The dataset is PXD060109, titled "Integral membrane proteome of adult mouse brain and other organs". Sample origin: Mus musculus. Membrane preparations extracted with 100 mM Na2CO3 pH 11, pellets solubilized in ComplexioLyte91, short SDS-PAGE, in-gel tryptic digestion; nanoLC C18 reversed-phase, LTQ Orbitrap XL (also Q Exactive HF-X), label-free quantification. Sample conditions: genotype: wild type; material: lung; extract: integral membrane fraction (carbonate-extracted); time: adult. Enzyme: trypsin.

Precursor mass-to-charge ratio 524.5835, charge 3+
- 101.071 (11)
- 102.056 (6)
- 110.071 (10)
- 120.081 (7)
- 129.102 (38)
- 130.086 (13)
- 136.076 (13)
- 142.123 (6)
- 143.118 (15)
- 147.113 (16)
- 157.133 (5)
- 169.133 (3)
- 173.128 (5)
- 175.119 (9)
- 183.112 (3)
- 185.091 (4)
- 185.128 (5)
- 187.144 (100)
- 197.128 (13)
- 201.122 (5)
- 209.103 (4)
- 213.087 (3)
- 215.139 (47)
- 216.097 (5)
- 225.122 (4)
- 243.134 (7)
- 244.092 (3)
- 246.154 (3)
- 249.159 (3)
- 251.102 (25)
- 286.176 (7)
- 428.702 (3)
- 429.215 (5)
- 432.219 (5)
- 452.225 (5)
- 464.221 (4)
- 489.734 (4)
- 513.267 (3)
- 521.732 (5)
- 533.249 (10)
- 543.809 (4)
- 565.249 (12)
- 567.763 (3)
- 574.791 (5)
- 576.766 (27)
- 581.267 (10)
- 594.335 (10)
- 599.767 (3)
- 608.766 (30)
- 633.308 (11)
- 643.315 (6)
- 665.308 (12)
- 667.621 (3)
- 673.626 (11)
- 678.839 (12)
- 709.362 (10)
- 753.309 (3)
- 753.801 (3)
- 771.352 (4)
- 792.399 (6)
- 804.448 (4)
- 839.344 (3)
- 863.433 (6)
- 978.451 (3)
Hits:
#1 ELLSSDAM[Oxidation]KEYNR | 0.99
Mods: oxidation on M8 | Formula: C65H106N18O25S | Calculated mass: 1570.7297 Da | Precursor error: -0.7 ppm | Explained intensity: 39% | Bond coverage: 10 of 12 | From protein: Inositol polyphosphate-5-phosphatase A (Inpp5a, Q7TNC9) | Position in protein: 74-86 | Protein's organism: Mus musculus | Neutral mass: 1570.729 Da | Residues whose order the peaks leave open: E1-L2, Y11-N12
Matched peaks:
175.12 → y_1
452.23 → y_3
581.27 → y_4
709.36 → y_5
428.70 → y_6 2+
464.22 → y_7 2+
521.73 → y_8 2+
565.25 → y_9 2+
608.77 → y_10 2+
665.31 → y_11 2+
243.13 → b_2
792.40 → y_6-CH4SO
863.43 → y_7-CH4SO
432.22 → y_7-CH4SO 2+
489.73 → y_8-CH4SO 2+
533.25 → y_9-CH4SO 2+
576.77 → y_10-CH4SO 2+
599.77 → y_10-H2O 2+
633.31 → y_11-CH4SO 2+
225.12 → b_2-H2O
102.06 → a_1
215.14 → a_2
136.08 → imm Y